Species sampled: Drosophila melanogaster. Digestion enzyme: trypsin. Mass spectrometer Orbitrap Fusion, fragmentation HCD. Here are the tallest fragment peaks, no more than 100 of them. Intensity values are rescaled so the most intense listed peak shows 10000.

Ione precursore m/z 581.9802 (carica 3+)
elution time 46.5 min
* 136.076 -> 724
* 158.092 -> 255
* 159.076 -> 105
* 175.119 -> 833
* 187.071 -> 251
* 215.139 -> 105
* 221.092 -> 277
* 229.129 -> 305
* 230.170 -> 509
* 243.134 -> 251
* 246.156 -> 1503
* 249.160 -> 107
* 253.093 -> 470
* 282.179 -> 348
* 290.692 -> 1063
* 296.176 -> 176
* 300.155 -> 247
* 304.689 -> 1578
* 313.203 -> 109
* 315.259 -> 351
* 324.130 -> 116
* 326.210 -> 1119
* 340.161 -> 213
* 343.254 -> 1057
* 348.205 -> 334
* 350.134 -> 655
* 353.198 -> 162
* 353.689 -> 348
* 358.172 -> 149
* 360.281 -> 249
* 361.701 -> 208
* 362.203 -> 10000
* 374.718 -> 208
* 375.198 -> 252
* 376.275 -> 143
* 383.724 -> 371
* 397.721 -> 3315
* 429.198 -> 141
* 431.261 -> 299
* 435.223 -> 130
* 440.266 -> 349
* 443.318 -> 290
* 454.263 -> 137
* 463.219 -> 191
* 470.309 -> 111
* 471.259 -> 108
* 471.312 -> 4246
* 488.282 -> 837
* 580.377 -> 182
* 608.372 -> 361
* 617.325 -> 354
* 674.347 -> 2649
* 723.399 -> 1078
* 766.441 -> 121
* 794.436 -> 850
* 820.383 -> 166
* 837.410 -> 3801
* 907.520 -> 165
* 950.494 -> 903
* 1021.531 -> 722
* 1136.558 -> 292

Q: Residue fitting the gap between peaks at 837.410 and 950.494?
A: Gap 113.084: leucine or isoleucine (L/I), residue mass 113.084.

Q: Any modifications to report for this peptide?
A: Yes, report a TMT 6/10/11-plex tag on the N-terminus.

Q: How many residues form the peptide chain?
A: Number of residues: 13.

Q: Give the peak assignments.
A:
- 136.076: imm(Y)
- 158.092: y1-NH3+
- 159.076: internal-DA-CO
- 175.119: y1+
- 187.071: internal-DA
- 215.139: internal-EI-CO
- 221.092: internal-YG
- 229.129: y2-NH3+
- 230.170: whole tag
- 243.134: internal-EI
- 246.156: y2+
- 253.093: internal-HD
- 296.176: b3-NH3++
- 300.155: internal-DAI
- 304.689: b3++
- 315.259: a1+
- 324.130: internal-HDA
- 343.254: b1+
- 350.134: internal-YGE
- 353.198: b4-H2O++
- 353.689: b4-NH3++
- 358.172: y3-NH3+
- 362.203: b4++
- 375.198: y3+
- 397.721: b5++
- 429.198: internal-GEIE
- 443.318: a2+
- 454.263: b6++
- 463.219: internal-DAIY
- 471.259: y4-NH3+
- 471.312: b2+
- 488.282: y4+
- 580.377: a3+
- 608.372: b3+
- 617.325: y5+
- 674.347: y6+
- 723.399: b4+
- 766.441: a5+
- 794.436: b5+
- 820.383: y7-NH3+
- 837.410: y7+
- 907.520: b6+
- 950.494: y8+
- 1021.531: y9+
- 1136.558: y10+

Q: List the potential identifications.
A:
1. [TMT6plex]-IQHDAIYGEIEAR - 0.99